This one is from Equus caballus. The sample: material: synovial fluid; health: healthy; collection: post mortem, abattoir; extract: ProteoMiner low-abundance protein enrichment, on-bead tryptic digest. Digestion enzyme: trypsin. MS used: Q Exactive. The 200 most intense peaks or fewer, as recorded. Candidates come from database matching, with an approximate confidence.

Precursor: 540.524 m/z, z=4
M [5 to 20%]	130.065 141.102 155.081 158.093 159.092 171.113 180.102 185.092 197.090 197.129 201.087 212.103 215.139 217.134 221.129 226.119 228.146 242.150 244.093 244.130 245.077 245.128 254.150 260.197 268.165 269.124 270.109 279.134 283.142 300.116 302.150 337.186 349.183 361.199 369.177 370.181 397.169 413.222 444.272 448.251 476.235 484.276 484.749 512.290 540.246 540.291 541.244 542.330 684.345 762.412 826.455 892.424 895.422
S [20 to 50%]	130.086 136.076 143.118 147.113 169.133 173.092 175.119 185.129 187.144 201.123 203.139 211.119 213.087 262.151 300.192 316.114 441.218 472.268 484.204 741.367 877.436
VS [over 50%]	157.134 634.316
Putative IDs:
1) ARPFPDGLAEDIDKGEVSSR, 99%
Modifications: none | Elemental formula: C92H147N27O33 | Monoisotopic mass: 2158.0655 Da | Intensity explained: 27% | Source protein: Elongation factor 2 (EEF2, A0A3Q2IB08) | Protein's organism: Equus caballus | Order not fixed by the main ion series: A1-R2, P3-F4, P5-D6, L8-I12, G15-E16
Peak assignments: 175.119 y1, 262.151 y2, 349.183 y3, 448.251 y4, 634.316 y6, 762.412 y7, 877.436 y8, 228.146 b2, 472.268 b4, 684.345 b6, 741.367 b7, 158.093 y1-NH3, 245.128 y2-NH3, 211.119 b2-NH3, 444.272 a4, 242.150 int. GLA, 270.109 int. PDG, 316.114 int. AED